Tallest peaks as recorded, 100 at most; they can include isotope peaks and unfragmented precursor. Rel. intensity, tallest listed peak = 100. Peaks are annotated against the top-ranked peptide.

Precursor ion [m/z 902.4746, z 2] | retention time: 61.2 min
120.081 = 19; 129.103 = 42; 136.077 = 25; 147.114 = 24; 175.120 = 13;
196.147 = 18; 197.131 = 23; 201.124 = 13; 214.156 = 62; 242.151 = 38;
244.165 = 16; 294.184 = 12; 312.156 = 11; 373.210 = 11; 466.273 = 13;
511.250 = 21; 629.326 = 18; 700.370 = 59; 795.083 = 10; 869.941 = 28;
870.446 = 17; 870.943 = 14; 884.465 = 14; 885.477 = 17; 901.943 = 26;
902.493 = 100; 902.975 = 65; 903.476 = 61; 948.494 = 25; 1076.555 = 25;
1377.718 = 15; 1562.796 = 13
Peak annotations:
- y1, 147.114
- y2, 294.184
- y4, 466.273
- y5, 629.326
- y6, 700.370
- y8, 948.494
- y9, 1076.555
- y12, 1377.718
- y14, 1562.796
- b2, 242.151
- y1-H2O, 129.103
- b5-NH3, 511.250
- a2, 214.156
- internal SI, 201.124
- imm(F), 120.081
- imm(Y), 136.077
Match: QIANTSIQFTAYTAFK - 99%
Mods: none
Elemental formula: C83H126N20O25
Mass error: +7.9 ppm
Bonds covered: 9 of 15
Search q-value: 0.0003
Organism: Saccharomyces cerevisiae
Order not fixed by the main ion series: Q1-I2, A3-N4, T5-I7, F9-T10, T13-A14

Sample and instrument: Sample species: Saccharomyces cerevisiae. Conditions of this sample: material: mitochondria; genotype: fmp40 deletion; method: Orbitrap Exploris 480, DDA positive mode. Digest: trypsin. How were the ions fragmented? By HCD.